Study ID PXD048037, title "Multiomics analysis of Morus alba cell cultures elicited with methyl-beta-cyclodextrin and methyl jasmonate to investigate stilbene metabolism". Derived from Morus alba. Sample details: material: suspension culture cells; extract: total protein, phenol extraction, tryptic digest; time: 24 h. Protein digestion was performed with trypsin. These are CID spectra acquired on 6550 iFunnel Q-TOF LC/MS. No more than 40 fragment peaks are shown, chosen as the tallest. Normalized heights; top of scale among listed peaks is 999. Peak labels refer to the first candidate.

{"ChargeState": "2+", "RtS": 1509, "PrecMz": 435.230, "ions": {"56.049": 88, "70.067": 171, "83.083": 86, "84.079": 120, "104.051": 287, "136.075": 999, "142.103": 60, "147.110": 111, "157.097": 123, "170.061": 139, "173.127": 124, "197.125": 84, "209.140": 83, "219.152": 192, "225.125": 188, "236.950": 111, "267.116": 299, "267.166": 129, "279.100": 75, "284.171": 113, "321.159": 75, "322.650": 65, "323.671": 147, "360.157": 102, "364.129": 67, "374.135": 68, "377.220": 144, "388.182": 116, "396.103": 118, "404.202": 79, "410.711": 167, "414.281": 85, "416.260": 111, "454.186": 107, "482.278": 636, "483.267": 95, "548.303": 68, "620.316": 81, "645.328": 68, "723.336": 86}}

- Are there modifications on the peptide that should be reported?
  Yes. What should be reported: cyclisation to pyroglutamate on the N-terminus.

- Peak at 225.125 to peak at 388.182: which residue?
  With a residue mass of 163.063, tyrosine (Y) matches the gap of 163.057.

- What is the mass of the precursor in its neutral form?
  First m/z − 1.00728, then × 2: 868.445 Da.

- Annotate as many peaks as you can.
  y1 +K 147.11; y2 +H 284.17; y4 +PT 482.28; y5 +Y 645.33; b2 +(pyro)-QL 225.13; b3 +Y 388.18; b6 +PTH 723.34; a2 197.13; imm P 70.07; imm K-NH3 84.08; imm Y 136.08

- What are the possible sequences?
  (pyro)-QLYPTHK
Certainty: 90%

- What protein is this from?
  Inositol-1-monophosphatase (L484_004271, W9RJH3, Morus notabilis), residues 150 to 156.

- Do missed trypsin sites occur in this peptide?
  No missed sites.